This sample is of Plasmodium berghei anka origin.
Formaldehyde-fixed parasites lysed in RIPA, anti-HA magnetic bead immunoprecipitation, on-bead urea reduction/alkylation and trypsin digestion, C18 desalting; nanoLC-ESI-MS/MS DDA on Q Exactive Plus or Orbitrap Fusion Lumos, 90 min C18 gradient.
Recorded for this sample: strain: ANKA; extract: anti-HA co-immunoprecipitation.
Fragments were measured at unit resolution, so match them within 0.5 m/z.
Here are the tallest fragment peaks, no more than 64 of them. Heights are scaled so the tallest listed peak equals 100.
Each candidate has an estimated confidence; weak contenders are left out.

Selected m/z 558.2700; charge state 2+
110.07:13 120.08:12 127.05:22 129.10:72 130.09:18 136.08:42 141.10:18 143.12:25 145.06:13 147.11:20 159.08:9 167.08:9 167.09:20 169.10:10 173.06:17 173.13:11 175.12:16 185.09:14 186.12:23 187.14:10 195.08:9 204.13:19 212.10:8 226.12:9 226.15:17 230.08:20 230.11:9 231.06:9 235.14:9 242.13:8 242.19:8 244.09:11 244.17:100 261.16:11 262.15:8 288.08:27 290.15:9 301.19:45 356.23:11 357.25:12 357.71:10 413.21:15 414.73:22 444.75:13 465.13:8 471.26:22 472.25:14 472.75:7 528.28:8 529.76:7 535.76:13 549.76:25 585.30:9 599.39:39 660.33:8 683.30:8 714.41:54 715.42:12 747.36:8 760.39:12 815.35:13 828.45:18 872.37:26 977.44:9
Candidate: RLY[+79.9663]SNNIR, leaning; or RLYS[+79.9663]NNIR, doubtful
Assignments (best match): 129.10 = a1, 714.41 = b5, 288.08 = y2, 828.45 = b6, 175.12 = y1, 715.42 = b5 isotope, 242.19 = a2